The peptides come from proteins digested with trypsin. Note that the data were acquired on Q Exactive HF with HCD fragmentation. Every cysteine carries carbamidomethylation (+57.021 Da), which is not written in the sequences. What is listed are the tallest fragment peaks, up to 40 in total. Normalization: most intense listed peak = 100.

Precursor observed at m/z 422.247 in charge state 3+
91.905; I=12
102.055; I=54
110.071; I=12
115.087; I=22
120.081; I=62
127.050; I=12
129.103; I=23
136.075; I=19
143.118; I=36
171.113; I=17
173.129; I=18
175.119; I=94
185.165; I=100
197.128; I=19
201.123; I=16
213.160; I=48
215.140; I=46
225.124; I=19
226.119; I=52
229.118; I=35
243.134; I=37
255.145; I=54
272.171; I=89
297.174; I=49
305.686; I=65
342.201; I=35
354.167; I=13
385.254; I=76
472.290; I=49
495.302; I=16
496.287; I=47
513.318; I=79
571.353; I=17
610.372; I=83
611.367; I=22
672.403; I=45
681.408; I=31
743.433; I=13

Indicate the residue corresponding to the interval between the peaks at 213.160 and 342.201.
The spacing comes out at 129.041. That corresponds to glutamate (E), residue mass 129.043.

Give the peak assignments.
  175.119 y1+ +R
  272.171 y2+ +P
  385.254 y3+ +L
  513.318 y4+ +Q
  610.372 y5+ +P
  305.686 y5++
  681.408 y6+ +A
  213.160 b2+ +LV
  342.201 b3+ +E
  255.145 y2-NH3+
  495.302 y4-H2O+
  496.287 y4-NH3+
  297.174 y5-NH3++
  185.165 a2+
  201.123 internal-VE-CO
  215.140 internal-EL-CO
  225.124 internal-EL-H2O
  226.119 internal-PQ
  229.118 internal-VE
  243.134 internal-EL
  102.055 imm(E)

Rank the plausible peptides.
1. LVELEAPQLPR, firm, 98%

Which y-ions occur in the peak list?
y1, y2, y3, y4, y5 and y6.

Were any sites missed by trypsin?
No site was missed.